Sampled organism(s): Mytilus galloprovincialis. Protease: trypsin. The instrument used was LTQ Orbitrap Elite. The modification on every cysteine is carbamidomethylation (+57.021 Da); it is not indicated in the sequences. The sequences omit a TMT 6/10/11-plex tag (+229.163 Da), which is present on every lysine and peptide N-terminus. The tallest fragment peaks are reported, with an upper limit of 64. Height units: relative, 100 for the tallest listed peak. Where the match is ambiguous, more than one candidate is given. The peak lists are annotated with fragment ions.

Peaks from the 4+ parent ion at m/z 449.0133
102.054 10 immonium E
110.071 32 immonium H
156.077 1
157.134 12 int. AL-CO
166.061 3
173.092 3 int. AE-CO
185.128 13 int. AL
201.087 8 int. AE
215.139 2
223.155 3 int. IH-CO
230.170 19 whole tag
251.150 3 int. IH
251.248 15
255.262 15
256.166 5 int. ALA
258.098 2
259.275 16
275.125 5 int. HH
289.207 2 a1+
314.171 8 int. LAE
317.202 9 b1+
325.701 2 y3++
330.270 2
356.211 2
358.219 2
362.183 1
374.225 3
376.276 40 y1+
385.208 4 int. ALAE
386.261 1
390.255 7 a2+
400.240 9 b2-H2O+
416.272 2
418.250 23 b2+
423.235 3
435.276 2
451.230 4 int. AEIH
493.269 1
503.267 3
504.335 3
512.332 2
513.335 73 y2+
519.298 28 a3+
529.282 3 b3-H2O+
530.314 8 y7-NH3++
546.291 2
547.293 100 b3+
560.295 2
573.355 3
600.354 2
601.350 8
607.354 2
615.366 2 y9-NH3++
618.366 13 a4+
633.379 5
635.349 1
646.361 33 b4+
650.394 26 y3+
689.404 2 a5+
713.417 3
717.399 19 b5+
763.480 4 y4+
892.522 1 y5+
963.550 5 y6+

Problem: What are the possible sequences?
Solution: STEVALAEIHHK [firm, 99%]